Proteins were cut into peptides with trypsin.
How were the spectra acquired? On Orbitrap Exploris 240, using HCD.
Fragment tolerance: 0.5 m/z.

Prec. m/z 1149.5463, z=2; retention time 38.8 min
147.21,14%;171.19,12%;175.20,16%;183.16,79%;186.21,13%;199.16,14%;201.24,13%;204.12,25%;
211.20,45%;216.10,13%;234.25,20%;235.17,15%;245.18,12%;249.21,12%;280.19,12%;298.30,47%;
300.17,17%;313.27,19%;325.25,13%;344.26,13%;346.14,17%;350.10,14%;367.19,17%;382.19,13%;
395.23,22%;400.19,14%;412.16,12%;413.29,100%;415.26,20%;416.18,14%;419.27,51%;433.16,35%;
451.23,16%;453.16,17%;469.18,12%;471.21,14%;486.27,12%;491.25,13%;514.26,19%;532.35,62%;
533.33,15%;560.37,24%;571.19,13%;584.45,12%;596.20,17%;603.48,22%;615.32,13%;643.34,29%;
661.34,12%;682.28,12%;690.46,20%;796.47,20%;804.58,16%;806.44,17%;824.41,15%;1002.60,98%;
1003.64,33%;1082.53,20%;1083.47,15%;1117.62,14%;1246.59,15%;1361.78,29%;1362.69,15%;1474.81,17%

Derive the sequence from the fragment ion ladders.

Taking the precursor at m/z 1149.5463 with its charge of 2+, we get a neutral mass of 2297.078 Da.

Starting from water plus a proton (19.018), the y series reads from the C-terminus:
y1 147.21: +128.19 = K/Q
y2 234.25: +87.04 = S
y4 419.27: +185.02 = possibly A + N, or G + K/Q
y5 532.35: +113.08 = L/I
y6 603.48: +71.13 = A
y7 690.46: +86.98 = S
y8 804.58: +114.12 = N
y10 1002.60: +198.02 = possibly P + T, or V + V
y11 1117.62: +115.02 = D
y12 1246.59: +128.97 = E
y13 1361.78: +115.19 = D
y14 1474.81: +113.03 = L/I
Spacing between the final y ion and MH+: 823.28 = a gap, left open

b fragments, read from the N-terminus, starting with one proton (1.007):
b2 211.20: +210.19 = possibly L/I + P
b3 298.30: +87.10 = S
b4 413.29: +114.99 = D
b5 560.37: +147.08 = F
b6 661.34: +100.97 = T
b7 824.41: +163.07 = Y

Together the steps give <210.19>SDFTYLDED<198.02>NSAL<185.02>S(K/Q), with each open stretch written as its mass. Read L as L or I.

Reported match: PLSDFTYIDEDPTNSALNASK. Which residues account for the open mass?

The gap of 210.19 is PL, calculated 210.137.
The gap of 198.02 is PT, calculated 198.100.
The gap of 185.02 is NA, calculated 185.080.
Peptide mass: 2297.070 Da (calculated).

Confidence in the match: secure, 99%
Ions assigned:
* 413.29 = b4+
* 1002.60 = y10+
* 183.16 = a2+
* 532.35 = y5+
* 419.27 = y4+
* 298.30 = b3+
* 211.20 = b2+
* 1003.64 = y10+ 13C
* 643.34 = b6-H2O+
* 1361.78 = y13+
* 560.37 = b5+
* 603.48 = y6+
* 395.23 = b4-H2O+
* 796.47 = a7+
* 690.46 = y7+
* 234.25 = y2+
* 806.44 = b7-H2O+
* 1474.81 = y14+
* 804.58 = y8+
* 533.33 = y5+ 13C
* 824.41 = b7+
* 1362.69 = y13+ 13C
* 1246.59 = y12+
* 147.21 = y1+
* 1117.62 = y11+
* 661.34 = b6+
* 280.19 = b3-H2O+